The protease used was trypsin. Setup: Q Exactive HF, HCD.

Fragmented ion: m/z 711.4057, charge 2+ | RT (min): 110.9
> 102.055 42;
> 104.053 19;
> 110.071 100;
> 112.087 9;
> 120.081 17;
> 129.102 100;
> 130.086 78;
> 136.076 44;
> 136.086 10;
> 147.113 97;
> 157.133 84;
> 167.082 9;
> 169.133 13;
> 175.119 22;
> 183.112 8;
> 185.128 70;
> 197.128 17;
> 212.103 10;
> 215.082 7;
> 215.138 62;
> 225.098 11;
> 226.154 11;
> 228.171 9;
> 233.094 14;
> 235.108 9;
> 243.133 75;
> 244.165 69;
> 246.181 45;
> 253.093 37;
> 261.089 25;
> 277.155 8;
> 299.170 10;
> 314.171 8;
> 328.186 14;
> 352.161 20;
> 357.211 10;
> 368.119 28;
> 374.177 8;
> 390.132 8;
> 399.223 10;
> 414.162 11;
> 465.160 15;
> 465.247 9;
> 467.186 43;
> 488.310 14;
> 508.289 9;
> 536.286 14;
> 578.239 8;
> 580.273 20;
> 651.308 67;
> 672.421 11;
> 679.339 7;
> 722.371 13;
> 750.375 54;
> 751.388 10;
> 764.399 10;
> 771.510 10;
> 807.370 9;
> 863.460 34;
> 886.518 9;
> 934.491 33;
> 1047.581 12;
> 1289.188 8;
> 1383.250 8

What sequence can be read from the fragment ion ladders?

The precursor at m/z 711.4057, charge 2+, has a neutral mass of 1420.797 Da.

y ions in order from the C-terminus, measured from water plus a proton (19.018):
y1 147.113: +128.095 = K
y2 246.181: +99.068 = V
y4 488.310: +242.129 = a gap, perhaps E + L/I, or K + N
y6 672.421: +184.111 = a gap, perhaps A + L/I
y8 886.518: +214.097 = a gap, perhaps D + V
From the final y ion to the full peptide (MH+): 535.29 = a gap, not read here

b-ion series, N-terminus onward, starting at 1.007 (a proton):
b2 185.128: +184.121 = a gap, perhaps A + L/I
b4 399.223: +214.095 = a gap, perhaps D + V
b5 536.286: +137.063 = H
b6 651.308: +115.022 = D
b7 750.375: +99.067 = V
b8 863.460: +113.085 = L/I
b9 934.491: +71.031 = A
b10 1047.581: +113.090 = L/I
The whole peptide (MH+ - H2O) lies 356.21 above the last b ion, matching a gap, not read here

From b 1047.581, y 246.181 and the neutral mass: 129.05 = E

Sequence with mass gaps: [gap 184.121][gap 214.095]HDVLALEVK. Each L may be isoleucine.

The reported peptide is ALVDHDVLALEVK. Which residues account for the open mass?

184.121: AL, 184.121 by calculation
214.095: VD, 214.095 by calculation
Its calculated mass is 1420.793 Da, and the precursor gives 1420.797.

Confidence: 99%
Peak assignments: 102.055 = immonium E, 110.071 = immonium H, 129.102 = y1-H2O, 130.086 = y1-NH3, 147.113 = y1, 157.133 = a2, 185.128 = b2, 215.138 = LE-CO internal, 225.098 = DH-CO internal, 228.171 = y2-H2O, 243.133 = LE internal, 246.181 = y2, 253.093 = DH internal, 314.171 = ALE internal, 328.186 = LVD internal, 352.161 = VDH internal, 357.211 = y3-H2O, 368.119 = DHD internal, 399.223 = b4, 465.247 = LVDH internal, 467.186 = VDHD internal, 488.310 = y4, 508.289 = a5, 536.286 = b5, 651.308 = b6, 672.421 = y6, 750.375 = b7, 863.460 = b8, 886.518 = y8, 934.491 = b9, 1047.581 = b10